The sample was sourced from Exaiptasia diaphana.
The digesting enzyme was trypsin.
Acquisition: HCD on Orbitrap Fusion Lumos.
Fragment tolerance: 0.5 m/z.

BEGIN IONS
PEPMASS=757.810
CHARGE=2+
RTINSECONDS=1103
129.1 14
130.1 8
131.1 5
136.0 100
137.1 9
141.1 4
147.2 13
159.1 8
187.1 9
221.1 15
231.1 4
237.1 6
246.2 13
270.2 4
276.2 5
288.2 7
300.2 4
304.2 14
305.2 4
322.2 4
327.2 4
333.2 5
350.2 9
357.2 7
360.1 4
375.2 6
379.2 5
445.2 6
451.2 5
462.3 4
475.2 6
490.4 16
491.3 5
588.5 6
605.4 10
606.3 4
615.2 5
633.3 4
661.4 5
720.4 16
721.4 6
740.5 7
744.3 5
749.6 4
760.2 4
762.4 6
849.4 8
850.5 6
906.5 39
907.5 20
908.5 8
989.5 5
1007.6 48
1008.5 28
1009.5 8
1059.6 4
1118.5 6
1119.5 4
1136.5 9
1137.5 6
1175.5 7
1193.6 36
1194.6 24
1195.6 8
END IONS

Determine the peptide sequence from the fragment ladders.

The precursor's neutral mass is 1513.605 Da, given m/z 757.810 and charge 2+.

y-ion ladder, read starting at the C-terminus, from H2O plus a proton (19.018):
y1 147.2: +128.2 = K/Q
y2 246.2: +99.0 = V
y3 375.2: +129.0 = E
y4 490.4: +115.2 = D
y5 605.4: +115.0 = D
y6 720.4: +115.0 = D
y7 849.4: +129.0 = E
y8 906.5: +57.1 = G
y9 1007.6: +101.1 = T
y10 1136.5: +128.9 = E
y11 1193.6: +57.1 = G
Step from the final y ion to the whole peptide (MH+): 321.0 = a stretch of undetermined residues

Here is the b series, read from the N-terminus and starting from a proton (1.007):
b2 159.1: +158.1 = maybe A + S, or G + T; order not shown
b3 322.2: +163.1 = Y
b4 379.2: +57.0 = G

Combined: <158.1>YGETGEDDDEV(K/Q). These steps give only the mass of each gap.

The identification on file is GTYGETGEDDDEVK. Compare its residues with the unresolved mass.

158.1 Da is GT, whose residues add up to 158.069.
Total: 1513.606 Da calculated, 1513.605 Da from the precursor.

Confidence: secure, 99%
Fragment assignments: Y immonium at 136.0 | y9 at 1007.6 | y8 at 906.5 | y11 at 1193.6 | y9+i at 1008.5 | y11+i at 1194.6 | y8+i at 907.5 | y4 at 490.4 | y6 at 720.4 | b3-18 at 304.2 | y1-18 at 129.1 | y1 at 147.2 | y2 at 246.2 | y5 at 605.4 | y10 at 1136.5 | b2 at 159.1 | y7 at 849.4 | y3-18 at 357.2 | y11-18 at 1175.5 | y6+i at 721.4 | y3 at 375.2 | y10-18 at 1118.5 | y10+i at 1137.5 | b4 at 379.2 | y9-18 at 989.5 | y5+i at 606.3 | b2-18 at 141.1 | b3 at 322.2